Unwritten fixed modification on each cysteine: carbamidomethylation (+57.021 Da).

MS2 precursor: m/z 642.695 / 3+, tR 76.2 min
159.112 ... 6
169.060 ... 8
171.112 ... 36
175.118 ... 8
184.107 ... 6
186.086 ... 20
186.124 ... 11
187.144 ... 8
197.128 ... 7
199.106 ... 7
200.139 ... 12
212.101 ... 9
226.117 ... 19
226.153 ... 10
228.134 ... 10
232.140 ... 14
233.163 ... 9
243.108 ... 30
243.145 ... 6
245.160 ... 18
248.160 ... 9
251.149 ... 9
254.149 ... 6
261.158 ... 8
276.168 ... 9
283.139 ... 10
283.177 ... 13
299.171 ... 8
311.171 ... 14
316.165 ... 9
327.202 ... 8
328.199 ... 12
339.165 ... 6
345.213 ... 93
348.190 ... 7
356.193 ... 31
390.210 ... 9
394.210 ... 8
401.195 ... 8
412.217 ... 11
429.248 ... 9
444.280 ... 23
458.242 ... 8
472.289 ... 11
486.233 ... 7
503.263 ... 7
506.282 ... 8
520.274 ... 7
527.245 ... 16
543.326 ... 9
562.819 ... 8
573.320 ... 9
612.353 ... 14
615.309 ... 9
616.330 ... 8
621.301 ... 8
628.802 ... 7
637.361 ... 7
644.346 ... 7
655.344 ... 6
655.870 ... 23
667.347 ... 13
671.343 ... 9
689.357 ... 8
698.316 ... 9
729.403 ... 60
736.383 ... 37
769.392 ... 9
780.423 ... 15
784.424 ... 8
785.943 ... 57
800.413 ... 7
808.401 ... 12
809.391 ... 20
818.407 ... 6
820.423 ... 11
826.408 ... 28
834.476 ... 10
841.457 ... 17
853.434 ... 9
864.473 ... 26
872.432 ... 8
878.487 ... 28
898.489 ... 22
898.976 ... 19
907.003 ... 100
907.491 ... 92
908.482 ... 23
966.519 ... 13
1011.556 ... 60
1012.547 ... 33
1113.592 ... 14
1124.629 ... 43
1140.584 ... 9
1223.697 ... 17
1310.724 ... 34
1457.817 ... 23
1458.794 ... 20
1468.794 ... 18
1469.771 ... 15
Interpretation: LGGQLFSVIFKYEVPTK, near certain
Measured neutral mass: 1925.063 Da
Stretches of unproven order: T16-K17
Peak labels:
- y16^2+, 907.003
- y3, 345.213
- y12^2+, 729.403
- y8, 1011.556
- y13^2+, 785.943
- y9, 1124.629
- y6, 736.383
- b2, 171.112
- y11, 1310.724
- b4, 356.193
- int(GGQ), 243.108
- y15^2+, 878.487
- y7, 864.473
- y4, 444.280
- y11^2+, 655.870
- b9-NH3, 898.489
- int(GQ), 186.086
- y14-NH3^2+, 841.457
- y10, 1223.697
- y10^2+, 612.353
- a3, 200.139
- a4, 328.199
- b3, 228.134
- y2, 248.160
- int(LF-CO), 233.163
- int(FK), 276.168
- y5, 573.320
- int(LF), 261.158
- y9^2+, 562.819
- int(GQL), 299.171
- b8-H2O, 784.424
- y8^2+, 506.282
- y3-H2O, 327.202
- int(KYEV), 520.274
- int(PT), 199.106
- int(LFS), 348.190
- int(VP), 197.128
- b4-NH3, 339.165

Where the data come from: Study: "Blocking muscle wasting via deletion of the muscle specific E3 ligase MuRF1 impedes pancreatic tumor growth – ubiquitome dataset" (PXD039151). Taxonomy: Mus musculus. The study asks whether the muscle-specific E3 ubiquitin ligase MuRF1 is required for muscle wasting caused by pancreatic cancer. Wild-type and MuRF1 knockout mice received orthotopic KPC pancreatic tumor cells or saline (sham), and tibialis anterior muscles were collected over tumor progression. This dataset covers the ubiquitinome, measured on pooled muscle samples per group. The sample: material: tibialis anterior muscle (pooled); extract: diGly (K-ε-GG) ubiquitin remnant peptide enrichment. Digestion: trypsin. Peptides were fragmented with HCD and the spectra were recorded on Orbitrap Fusion Lumos.